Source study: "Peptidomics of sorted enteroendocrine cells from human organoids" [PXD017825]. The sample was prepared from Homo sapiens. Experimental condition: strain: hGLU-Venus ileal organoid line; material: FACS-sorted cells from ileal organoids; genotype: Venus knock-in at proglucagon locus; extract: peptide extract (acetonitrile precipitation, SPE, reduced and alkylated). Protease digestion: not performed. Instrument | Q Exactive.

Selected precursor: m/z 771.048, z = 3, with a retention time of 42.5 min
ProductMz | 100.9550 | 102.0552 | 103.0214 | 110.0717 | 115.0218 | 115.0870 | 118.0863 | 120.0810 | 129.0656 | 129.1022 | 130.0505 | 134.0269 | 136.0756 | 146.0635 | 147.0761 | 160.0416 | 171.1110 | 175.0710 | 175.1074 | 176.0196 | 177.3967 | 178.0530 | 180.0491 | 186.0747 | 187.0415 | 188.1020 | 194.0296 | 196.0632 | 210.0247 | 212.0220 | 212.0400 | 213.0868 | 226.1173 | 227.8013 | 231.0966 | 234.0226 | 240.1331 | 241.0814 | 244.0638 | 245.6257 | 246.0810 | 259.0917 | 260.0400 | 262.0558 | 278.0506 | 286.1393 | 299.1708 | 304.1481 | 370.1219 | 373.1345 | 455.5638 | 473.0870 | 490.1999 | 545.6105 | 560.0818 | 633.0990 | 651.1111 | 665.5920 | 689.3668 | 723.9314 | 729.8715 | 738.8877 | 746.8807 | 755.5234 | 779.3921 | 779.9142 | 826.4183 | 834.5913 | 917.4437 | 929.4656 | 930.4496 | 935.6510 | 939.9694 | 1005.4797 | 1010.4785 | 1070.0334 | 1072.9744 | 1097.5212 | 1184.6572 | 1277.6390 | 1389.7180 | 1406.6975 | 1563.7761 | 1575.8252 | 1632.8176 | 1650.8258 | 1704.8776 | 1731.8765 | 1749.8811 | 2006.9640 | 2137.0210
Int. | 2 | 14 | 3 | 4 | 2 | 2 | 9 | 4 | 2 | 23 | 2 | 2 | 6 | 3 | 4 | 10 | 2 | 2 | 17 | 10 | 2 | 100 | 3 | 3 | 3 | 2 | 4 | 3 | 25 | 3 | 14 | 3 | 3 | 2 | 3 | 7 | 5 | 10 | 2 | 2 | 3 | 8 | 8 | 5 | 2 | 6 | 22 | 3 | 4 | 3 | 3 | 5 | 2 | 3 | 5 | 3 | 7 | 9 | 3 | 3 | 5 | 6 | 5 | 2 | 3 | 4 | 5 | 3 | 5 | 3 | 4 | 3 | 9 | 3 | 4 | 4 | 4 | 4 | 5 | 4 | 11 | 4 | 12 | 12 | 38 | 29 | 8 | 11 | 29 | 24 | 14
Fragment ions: 1632.8176 is b17-H2O | 1650.8258 is b17 | 1749.8811 is b18 | 175.1074 is y2 | 102.0552 is E immonium | 2137.0210 is b21 | 1563.7761 is b16 | 1731.8765 is b18-H2O | 118.0863 is y1 | 939.9694 is b19++ | 286.1393 is y3-H2O | 746.8807 is b15++ | 1097.5212 is b22++ | 147.0761 is a2 | 304.1481 is y3 | 689.3668 is b14++ | 175.0710 is b2
Peptide candidates:
1) SSPGKPPRLVGGPM(ox)DASVEEEGV	0.75
2) SSP(ox)GKPPRLVGGPMDASVEEEGV	0.10
3) other	0.15
Localization is not certain.
Neutral mass: 2310.122 Da